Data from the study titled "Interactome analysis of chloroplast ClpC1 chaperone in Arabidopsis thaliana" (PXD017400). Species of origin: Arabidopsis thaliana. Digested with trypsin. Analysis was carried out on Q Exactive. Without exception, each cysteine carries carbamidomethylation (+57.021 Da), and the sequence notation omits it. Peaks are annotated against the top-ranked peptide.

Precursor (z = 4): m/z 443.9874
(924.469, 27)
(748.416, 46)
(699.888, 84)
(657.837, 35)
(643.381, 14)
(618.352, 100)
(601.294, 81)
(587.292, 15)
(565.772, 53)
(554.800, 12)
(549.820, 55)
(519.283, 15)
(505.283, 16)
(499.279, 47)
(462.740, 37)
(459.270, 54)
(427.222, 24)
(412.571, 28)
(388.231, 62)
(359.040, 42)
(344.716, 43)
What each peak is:
- y4, 388.231
- y5 +A, 459.270
- y7 +AL, 643.381
- y11++, 549.820
- y12++ +H, 618.352
- y12+++, 412.571
- y13++ +Y, 699.888
- y14++ +P, 748.416
- y14+++, 499.279
- b10++, 565.772
- b11++ +A, 601.294
- b12++ +L, 657.837
Match: GGYPYHGRIEALAAAAR 99%
Modified residues: none
Molecular formula: C79H121N25O22
Calculated monoisotopic mass: 1771.9118 Da
Bonds covered: 8 of 16
Precursor neutral mass: 1771.920 Da
Residues the ladder does not order: G1-Y3, G7-E10, A14-R17